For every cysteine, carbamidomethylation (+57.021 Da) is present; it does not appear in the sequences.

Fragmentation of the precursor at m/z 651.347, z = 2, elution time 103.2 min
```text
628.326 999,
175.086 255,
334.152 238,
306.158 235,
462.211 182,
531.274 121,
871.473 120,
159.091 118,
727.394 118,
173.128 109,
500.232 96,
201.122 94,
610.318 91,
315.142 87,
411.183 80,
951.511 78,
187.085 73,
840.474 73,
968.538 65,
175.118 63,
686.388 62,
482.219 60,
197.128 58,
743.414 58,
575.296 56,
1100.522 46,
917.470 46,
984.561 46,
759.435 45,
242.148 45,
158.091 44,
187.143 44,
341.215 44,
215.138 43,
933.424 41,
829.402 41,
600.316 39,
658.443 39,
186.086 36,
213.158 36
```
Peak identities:
531.274 → y5
628.326 → y6 +P
727.394 → y7 +V
840.474 → y8 +L
968.538 → y9 +Q
334.152 → b2 +FW
462.211 → b3 +Q
575.296 → b4 +L
201.122 → y2-NH3
610.318 → y6-H2O
951.511 → y9-NH3
306.158 → a2
197.128 → internal-VP
213.158 → internal-LV
242.148 → internal-QL
315.142 → internal-WQ
341.215 → internal-QLV
411.183 → internal-PPSE
482.219 → internal-PPSEA
159.091 → imm(W)
Putative peptide: FWQLVPPSEAK
Confidence: 0.99
Chemical formula: C63H92N14O16
Calculated monoisotopic mass: 1300.6816 Da
Share of listed intensity explained: 68%
Cleavages seen: 5 of 10
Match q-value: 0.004

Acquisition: Protein digestion was performed with trypsin. The instrument in this experiment was Q Exactive; ions were fragmented by HCD.